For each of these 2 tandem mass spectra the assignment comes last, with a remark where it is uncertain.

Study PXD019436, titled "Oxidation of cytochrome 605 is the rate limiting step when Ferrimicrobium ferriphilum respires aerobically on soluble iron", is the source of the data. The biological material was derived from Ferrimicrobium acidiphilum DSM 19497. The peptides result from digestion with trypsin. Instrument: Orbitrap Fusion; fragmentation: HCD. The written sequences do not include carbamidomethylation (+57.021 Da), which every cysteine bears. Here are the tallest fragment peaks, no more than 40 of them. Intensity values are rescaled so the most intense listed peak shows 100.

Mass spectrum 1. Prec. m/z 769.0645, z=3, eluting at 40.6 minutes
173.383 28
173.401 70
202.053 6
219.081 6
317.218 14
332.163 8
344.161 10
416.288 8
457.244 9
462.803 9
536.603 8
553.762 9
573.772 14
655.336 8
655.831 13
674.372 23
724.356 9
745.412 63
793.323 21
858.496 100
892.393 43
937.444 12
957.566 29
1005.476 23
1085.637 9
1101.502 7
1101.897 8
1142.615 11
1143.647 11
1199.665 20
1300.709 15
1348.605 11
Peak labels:
- 219.081: b2
- 317.218: y3
- 332.163: b3
- 416.288: y4
- 674.372: y6
- 745.412: y7
- 793.323: b7
- 858.496: y8
- 892.393: b8
- 957.566: y9
- 1005.476: b9
- 1085.637: y10
- 1199.665: y12
- 1300.709: y13
- 1348.605: b13
Match: AM[Oxidation]LQDM[Oxidation]AVLTGGQVIAEEVGLK (99%)

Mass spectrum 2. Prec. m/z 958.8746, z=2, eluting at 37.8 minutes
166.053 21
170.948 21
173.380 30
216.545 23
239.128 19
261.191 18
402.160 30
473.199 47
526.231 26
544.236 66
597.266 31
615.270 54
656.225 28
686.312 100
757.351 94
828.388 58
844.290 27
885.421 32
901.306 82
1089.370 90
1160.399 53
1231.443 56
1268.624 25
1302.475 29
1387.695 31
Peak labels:
- 166.053: y1
- 402.160: b5
- 473.199: b6
- 526.231: b7-H2O
- 544.236: b7
- 597.266: b8-H2O
- 615.270: b8
- 656.225: y7
- 686.312: b9
- 757.351: b10
- 828.388: b11
- 844.290: y9
- 885.421: b12
- 901.306: y10
- 1089.370: y12
- 1160.399: y13
- 1231.443: y14
- 1302.475: y15
Match: DSGAAAAAAAAGMGGMGGMGGMM[Oxidation] (60%) or DSGAAAAAAAAGMGGMGGM[Oxidation]GGMM (25%) or DSGAAAAAAAAGMGGMGGMGGM[Oxidation]M (15%)
Localization is not certain.